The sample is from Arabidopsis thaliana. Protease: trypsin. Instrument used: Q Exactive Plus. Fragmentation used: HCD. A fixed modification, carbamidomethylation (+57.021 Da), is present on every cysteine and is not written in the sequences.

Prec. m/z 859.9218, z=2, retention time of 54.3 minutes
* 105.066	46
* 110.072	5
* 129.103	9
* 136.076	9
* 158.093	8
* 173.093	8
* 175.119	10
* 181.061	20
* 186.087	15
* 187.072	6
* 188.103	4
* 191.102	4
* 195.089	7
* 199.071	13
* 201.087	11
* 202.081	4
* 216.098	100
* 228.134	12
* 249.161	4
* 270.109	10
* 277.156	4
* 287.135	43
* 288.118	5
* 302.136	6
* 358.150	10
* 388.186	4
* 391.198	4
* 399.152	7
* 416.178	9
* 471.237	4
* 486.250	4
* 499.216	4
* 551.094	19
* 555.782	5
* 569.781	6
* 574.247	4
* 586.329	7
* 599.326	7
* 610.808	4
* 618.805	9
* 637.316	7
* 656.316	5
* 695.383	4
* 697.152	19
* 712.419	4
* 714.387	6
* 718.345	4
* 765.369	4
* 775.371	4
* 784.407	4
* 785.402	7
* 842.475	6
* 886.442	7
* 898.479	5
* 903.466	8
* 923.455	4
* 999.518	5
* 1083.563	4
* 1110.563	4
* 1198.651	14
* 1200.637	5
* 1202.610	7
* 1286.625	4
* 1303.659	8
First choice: SQAETGEIKGHYLNAT
Probability correct: 0.99
Mods: none | Elemental formula: C73H115N21O27 | Error: +1.1 ppm | Intensity explained: 59% | Bond coverage: 10 of 15 | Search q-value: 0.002 | Organism: Arabidopsis thaliana | Neutral mass: 1717.829 Da | Cleavage: one end was not made by the enzyme
Assigned peaks: immonium H at 110.072; immonium Y at 136.076; internal NA-CO at 158.093; y2-H2O at 173.093; internal NA at 186.087; internal GE at 187.072; a2 at 188.103; y2 at 191.102; internal GH at 195.089; b2-NH3 at 199.071; internal AE at 201.087; b2 at 216.098; internal LN at 228.134; internal YL-CO at 249.161; b3-NH3 at 270.109; internal YL at 277.156; b3 at 287.135; y3-NH3 at 288.118; internal AET at 302.136; internal GHY at 358.150; internal YLN at 391.198; b4-NH3 at 399.152; b4 at 416.178; internal GHYL at 471.237; b5-H2O at 499.216; b11 2+ at 569.781; b6 at 574.247; y6 at 718.345; y7 at 775.371; y8-NH3 at 886.442; y8 at 903.466; y9-NH3 at 999.518; y11 at 1202.610; y12-NH3 at 1286.625; y12 at 1303.659